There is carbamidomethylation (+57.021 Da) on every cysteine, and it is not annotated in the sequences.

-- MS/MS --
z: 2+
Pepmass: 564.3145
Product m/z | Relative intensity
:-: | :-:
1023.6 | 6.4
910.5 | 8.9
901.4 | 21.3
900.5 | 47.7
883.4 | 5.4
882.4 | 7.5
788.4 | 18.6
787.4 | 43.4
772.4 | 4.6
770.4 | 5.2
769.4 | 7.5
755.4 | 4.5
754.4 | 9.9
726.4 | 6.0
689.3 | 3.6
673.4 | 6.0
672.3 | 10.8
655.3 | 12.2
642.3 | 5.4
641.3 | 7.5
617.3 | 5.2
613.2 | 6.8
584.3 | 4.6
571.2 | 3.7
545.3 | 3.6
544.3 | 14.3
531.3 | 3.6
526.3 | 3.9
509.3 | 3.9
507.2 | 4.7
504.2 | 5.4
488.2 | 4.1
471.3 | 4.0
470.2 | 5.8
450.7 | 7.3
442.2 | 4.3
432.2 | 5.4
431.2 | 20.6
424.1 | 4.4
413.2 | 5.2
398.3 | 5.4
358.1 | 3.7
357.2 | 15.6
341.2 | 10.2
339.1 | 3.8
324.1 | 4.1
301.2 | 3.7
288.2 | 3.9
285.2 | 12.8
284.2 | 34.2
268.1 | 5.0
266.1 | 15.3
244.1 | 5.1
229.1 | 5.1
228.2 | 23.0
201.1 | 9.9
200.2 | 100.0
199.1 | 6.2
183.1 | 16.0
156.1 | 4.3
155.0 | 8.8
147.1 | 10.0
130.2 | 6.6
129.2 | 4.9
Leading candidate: NLLDQLFHK
Conf.: 99%
Lower-ranked matches: none close
Chemical formula: C52H82N14O14 | Calculated monoisotopic mass: 1126.6135 Da | Mass error: +0.8 ppm | Explained intensity: 65% | Backbone bonds with an ion: 8 of 8 | From protein: Thioredoxin domain (Tery_2864, Q110N7) | Location: 133-141 | Neutral mass: 1126.614 Da
Assignments:
200.2,a2
900.5,y7
787.4,y6
284.2,y2
228.2,b2
901.4,y7 iso1
431.2,y3
788.4,y6 iso1
266.1,y2-H2O
544.3,y4
655.3,y5-NH3
672.3,y5
341.2,b3
147.1,y1
769.4,y6-H2O
882.4,y7-H2O
450.7,y7²⁺
673.4,y5 iso1
432.2,y3 iso1
413.2,y3-H2O
507.2,y8²⁺
584.3,b5
324.1,b3-NH3
526.3,y4-H2O
545.3,y4 iso1

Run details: The biological material was derived from Trichodesmium erythraeum IMS101. The peptides result from digestion with trypsin. Source instrument: Orbitrap Fusion. The fragment scans are low resolution (about ±0.5 m/z).